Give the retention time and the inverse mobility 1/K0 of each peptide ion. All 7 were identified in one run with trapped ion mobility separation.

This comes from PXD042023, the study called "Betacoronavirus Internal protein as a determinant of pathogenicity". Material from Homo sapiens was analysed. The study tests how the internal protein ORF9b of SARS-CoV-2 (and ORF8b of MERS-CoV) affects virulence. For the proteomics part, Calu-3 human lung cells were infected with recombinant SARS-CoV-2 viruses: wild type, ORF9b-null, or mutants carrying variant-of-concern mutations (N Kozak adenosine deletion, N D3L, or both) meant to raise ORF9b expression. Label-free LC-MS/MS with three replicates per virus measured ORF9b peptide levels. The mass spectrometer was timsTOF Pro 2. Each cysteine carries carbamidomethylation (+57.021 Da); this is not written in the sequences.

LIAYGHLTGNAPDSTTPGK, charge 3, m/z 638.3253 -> 1/K0 0.830, RT 26.8 min
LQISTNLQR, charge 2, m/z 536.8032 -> 1/K0 0.858, RT 25.7 min
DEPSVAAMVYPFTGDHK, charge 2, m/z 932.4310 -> 1/K0 1.190, RT 42.9 min
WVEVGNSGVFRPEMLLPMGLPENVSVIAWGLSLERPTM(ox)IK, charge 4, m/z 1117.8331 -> 1/K0 1.215, RT 56.8 min
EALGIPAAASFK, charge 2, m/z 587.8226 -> 1/K0 0.898, RT 37.6 min
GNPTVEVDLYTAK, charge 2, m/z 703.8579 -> 1/K0 0.963, RT 33.1 min
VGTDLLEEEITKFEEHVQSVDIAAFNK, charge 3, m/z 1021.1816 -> 1/K0 1.065, RT 53.5 min